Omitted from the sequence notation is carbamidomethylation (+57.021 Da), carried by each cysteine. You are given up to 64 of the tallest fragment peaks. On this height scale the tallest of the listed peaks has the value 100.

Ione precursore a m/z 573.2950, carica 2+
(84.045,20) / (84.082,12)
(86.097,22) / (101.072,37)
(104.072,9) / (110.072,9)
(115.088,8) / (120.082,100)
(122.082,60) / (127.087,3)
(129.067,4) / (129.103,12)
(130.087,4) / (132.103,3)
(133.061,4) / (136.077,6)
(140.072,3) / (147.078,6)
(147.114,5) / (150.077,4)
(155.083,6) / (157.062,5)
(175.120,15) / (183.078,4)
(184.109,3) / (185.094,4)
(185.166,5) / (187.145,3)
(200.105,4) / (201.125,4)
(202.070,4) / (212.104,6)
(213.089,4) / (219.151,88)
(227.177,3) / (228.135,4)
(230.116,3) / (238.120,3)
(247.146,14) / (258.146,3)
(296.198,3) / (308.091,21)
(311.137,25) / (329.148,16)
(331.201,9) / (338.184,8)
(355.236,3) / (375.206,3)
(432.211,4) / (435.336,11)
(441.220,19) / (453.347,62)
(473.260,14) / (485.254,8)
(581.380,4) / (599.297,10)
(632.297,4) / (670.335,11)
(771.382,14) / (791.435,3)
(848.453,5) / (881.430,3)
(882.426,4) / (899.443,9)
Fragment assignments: [(175.120, "y1"), (338.184, "y2"), (485.254, "y3"), (599.297, "y4"), (670.335, "y5"), (771.382, "y6"), (899.443, "y7"), (247.146, "b2"), (375.206, "b3"), (881.430, "y7-18"), (441.220, "y7-18(2+)"), (219.151, "a2"), (84.045, "immonium Q-17"), (101.072, "immonium Q"), (120.082, "immonium F"), (136.077, "immonium Y")]
Likeliest peptide: FVQTANFYR
Chance of being right: 99%
Not ruled out: none close
Molecular formula: C54H76N14O14; Monoisotopic mass: 1144.5665 Da; Precursor mass error: +7.8 ppm

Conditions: Species in the dataset: Ixodes scapularis and Oryctolagus cuniculus. The sample: extract: urea protein extract, trypsin digest. The enzyme used for digestion was trypsin. The spectra were recorded on Q Exactive HF.